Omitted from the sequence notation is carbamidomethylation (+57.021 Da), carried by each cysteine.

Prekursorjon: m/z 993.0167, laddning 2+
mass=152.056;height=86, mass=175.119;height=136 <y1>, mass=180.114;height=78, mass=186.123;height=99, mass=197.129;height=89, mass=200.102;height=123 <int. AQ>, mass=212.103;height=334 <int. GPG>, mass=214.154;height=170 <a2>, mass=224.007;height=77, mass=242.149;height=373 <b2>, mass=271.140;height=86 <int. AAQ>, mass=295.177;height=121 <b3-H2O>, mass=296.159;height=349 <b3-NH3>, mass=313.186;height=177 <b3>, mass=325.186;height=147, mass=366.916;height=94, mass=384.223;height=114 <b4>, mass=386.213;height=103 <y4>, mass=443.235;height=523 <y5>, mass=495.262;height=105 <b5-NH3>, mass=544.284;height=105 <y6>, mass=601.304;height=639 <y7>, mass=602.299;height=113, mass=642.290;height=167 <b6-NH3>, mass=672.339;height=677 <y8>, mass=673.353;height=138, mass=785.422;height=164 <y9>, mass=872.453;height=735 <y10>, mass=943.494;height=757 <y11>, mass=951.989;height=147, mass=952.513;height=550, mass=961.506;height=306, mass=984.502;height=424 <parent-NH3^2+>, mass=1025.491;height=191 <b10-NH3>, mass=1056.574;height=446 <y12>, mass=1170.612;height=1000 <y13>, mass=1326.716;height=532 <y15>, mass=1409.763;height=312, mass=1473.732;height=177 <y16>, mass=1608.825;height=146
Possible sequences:
1. QLAAQM[Oxidation]GVNLASIAGTGPGGR (confident)
Modifications: oxidation on M6; Mass error: +1.4 ppm; Explained intensity: 79%; Bond coverage: 16 of 20; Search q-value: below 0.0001; Protein: Acetyltransferase component of pyruvate dehydrogenase complex (PANT1444_LOCUS9103, A0A7S0EIA6); Position in protein: 147-167; Taxon: Phaeocystis antarctica; Neutral mass: 1984.019 Da

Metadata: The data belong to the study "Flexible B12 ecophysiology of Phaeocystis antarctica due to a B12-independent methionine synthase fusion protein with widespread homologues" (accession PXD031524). Sample from Phaeocystis antarctica. Digestion was done with trypsin. Run on Q Exactive.